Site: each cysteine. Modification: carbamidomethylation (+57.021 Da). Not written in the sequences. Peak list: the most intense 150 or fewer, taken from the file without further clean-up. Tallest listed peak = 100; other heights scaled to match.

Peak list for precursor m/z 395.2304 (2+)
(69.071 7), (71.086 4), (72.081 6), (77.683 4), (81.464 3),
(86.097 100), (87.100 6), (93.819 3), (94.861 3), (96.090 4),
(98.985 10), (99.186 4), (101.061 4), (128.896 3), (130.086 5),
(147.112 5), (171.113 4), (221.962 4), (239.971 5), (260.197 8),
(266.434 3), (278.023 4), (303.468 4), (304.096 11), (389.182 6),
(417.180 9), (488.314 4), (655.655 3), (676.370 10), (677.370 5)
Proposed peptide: IGMDILK [0.99]
PTMs: none; Molecular formula: C35H64N8O10S; Monoisotopic mass: 788.4466 Da; Mass error: -0.5 ppm; Cleavages seen: 5 of 6; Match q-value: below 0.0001
Fragment annotation: 86.097 is imm L/I, 304.096 is internal-GMD, 676.370 is y6, 417.180 is b4, 260.197 is y2, 87.100 is imm L/I isotope, 130.086 is y1-NH3, 147.112 is y1, 677.370 is y6 isotope, 171.113 is b2

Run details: Organism(s): Bacillus atrophaeus ATCC 9372. Recorded for this sample: strain: ATCC 9372; material: spores; extract: SDS-PAGE single band, trypsin digest. Peptides were generated by digestion with trypsin. Data acquired on Q Exactive HF.